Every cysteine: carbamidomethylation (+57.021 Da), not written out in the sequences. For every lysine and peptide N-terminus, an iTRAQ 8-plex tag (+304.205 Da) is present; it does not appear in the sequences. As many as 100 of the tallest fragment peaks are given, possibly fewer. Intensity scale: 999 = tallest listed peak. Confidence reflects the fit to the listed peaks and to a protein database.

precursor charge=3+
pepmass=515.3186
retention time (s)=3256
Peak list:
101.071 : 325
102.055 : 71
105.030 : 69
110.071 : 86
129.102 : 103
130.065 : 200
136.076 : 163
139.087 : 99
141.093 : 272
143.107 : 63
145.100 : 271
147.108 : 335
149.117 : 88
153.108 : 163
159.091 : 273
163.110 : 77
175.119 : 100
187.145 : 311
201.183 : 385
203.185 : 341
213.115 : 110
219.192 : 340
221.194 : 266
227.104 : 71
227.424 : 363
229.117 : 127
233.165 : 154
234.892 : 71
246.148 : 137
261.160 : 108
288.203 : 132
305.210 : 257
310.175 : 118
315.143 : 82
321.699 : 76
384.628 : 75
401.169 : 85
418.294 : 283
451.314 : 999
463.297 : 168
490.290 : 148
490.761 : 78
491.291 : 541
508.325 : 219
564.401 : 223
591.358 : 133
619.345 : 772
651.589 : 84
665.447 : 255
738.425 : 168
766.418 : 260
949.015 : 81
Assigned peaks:
| m/z | ion |
|---|---|
| 101.071 | imm Q |
| 159.091 | imm W |
| 305.210 | whole tag |
| 451.314 | y1 |
| 463.297 | y5 2+ |
| 491.291 | b1 |
| 564.401 | y2 |
| 591.358 | a2 |
| 619.345 | b2 |
| 665.447 | y3 |
| 738.425 | a3 |
| 766.418 | b3 |
Shortlist: {"WQFLTLK": "99%"}
Modifications: only the fixed ones; Cleavages seen: 6 of 6; Neutral mass: 1542.934 Da; Residues the ladder does not order: none

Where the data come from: Organism(s): Capra hircus. Recorded for this sample: strain: Anhui white goat; material: ovary; itraq mix: prepubertal and pubertal ovaries. Proteins were digested with trypsin. Measured on Q Exactive HF.